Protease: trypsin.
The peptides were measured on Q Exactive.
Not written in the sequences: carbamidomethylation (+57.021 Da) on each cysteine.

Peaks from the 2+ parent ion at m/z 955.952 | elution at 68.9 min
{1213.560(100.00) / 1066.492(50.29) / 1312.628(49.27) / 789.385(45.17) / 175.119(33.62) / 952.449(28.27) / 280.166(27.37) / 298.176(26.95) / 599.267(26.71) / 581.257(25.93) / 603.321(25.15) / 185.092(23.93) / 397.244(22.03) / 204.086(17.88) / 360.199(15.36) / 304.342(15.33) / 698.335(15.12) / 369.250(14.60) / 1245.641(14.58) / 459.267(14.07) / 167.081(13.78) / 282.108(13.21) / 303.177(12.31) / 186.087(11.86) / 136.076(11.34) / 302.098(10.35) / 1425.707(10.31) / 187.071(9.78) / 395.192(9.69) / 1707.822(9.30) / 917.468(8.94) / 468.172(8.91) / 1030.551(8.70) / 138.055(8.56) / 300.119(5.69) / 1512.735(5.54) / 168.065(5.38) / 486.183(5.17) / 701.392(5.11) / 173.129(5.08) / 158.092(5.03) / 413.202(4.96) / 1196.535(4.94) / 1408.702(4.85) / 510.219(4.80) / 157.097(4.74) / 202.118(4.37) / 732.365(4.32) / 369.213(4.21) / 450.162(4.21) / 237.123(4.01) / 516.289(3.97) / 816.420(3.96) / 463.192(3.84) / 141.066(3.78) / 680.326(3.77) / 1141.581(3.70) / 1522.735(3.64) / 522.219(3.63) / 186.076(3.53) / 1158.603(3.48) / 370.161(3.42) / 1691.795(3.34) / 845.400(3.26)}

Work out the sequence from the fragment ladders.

The precursor appears at m/z 955.952 with charge 2+; its neutral mass is 1909.889 Da.

y ladder, starting at 19.018 for water plus a proton, read from the C-terminus:
y1 175.119: +156.101 = R
y2 303.177: +128.058 = Q
y4 516.289: +213.112 = perhaps G + R, or N + V (order unknown)
y5 603.321: +87.032 = S
y6 732.365: +129.044 = E
y7 789.385: +57.020 = G
y8 952.449: +163.064 = Y
y9 1066.492: +114.043 = N
y10 1213.560: +147.068 = F
y11 1312.628: +99.068 = V
y12 1425.707: +113.079 = L/I
y13 1512.735: +87.028 = S
Going from the last y ion to the whole peptide (MH+): 398.16 = unidentified residues

b series (read from the N-terminus; start 1.007, a proton):
b? 187.071: +186.064 = perhaps W, or A + D, or E + G (order unknown)
b? 302.098: +115.027 = D
b? 486.183: +184.085 = perhaps P + S (order unknown)
b? 599.267: +113.084 = L/I
b? 698.335: +99.068 = V
b? 845.400: +147.065 = F

The complement of y 1512.735 lies 97.07 from b 302.098: P

Result: (186.064 Da)DPSLVFNYGES(213.112 Da)QR, incomplete where a mass is shown. Mass does not tell L from I, so L stands for either.

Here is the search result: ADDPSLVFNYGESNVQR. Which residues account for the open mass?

Gap 186.064 -> AD (186.064)
Gap 213.112 -> NV (213.111)
The peptide's calculated mass is 1909.881 Da.

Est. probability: 0.99
Fragment ions:
m/z 175.119: y1
m/z 303.177: y2
m/z 516.289: y4
m/z 603.321: y5
m/z 732.365: y6
m/z 789.385: y7
m/z 952.449: y8
m/z 1066.492: y9
m/z 1213.560: y10
m/z 1312.628: y11
m/z 1425.707: y12
m/z 1512.735: y13
m/z 187.071: b2
m/z 302.098: b3
m/z 486.183: b5
m/z 599.267: b6
m/z 698.335: b7
m/z 845.400: b8
m/z 158.092: y1-17
m/z 1196.535: y10-17
m/z 468.172: b5-18
m/z 581.257: b6-18
m/z 680.326: b7-18
m/z 157.097: PS-28 internal
m/z 167.081: PS-18 internal
m/z 185.092: PS internal
m/z 280.166: PSL-18 internal
m/z 282.108: DPS-18 internal
m/z 298.176: PSL internal
m/z 300.119: DPS internal
m/z 397.244: PSLV internal
m/z 413.202: DPSL internal
m/z 136.076: imm(Y)